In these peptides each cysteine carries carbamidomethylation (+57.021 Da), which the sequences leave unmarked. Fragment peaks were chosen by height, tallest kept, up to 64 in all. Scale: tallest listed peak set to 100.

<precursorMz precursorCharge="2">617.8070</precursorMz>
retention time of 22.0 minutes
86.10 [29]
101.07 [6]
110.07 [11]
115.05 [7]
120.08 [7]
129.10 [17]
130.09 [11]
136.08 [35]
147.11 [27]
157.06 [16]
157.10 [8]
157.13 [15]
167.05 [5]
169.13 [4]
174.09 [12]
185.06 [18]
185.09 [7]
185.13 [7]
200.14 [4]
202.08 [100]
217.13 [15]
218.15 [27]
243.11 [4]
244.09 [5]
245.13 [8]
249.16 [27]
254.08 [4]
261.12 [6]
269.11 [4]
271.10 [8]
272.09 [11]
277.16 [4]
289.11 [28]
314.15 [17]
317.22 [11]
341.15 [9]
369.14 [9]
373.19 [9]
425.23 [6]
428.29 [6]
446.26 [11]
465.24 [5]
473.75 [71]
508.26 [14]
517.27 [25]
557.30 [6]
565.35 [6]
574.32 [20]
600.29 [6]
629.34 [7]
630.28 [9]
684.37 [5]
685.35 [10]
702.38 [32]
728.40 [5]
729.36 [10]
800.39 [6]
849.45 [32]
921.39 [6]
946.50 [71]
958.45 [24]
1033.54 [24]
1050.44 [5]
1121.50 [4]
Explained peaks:
y1 +K	147.11
y2 +A	218.15
y3 +V	317.22
y4 +E	446.26
y5 +Q	574.32
y6 +Q	702.38
y7 +F	849.45
y7 2+	425.23
y8 +P	946.50
y8 2+	473.75
y9 +S	1033.54
y9 2+	517.27
b2 +SN	202.08
b3 +S	289.11
y1-H2O	129.10
y1-NH3	130.09
y2-H2O	200.14
y5-NH3	557.30
y6-H2O	684.37
y6-NH3	685.35
y8-NH3 2+	465.24
y9-H2O 2+	508.26
b2-NH3	185.06
b3-H2O	271.10
b3-NH3	272.09
b4-NH3	369.14
a2	174.09
a3	261.12
internal SP-CO	157.10
internal SP	185.09
internal PF-CO	217.13
internal PF	245.13
internal PFQ	373.19
internal PFQQE	630.28
internal PFQQEV	729.36
imm. Q	101.07
imm. F	120.08
Candidate: SNSPFQQEVAK (0.99)
Elemental formula: C53H83N15O19; Backbone bonds with an ion: 9 of 10; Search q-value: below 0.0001; Protein's organism: Photorhabdus laumondii; Precursor neutral mass: 1233.599 Da; Order taken from the database: S1-N2

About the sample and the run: Biological source: Photorhabdus laumondii. The protease here was trypsin. Acquisition instrument: Q Exactive.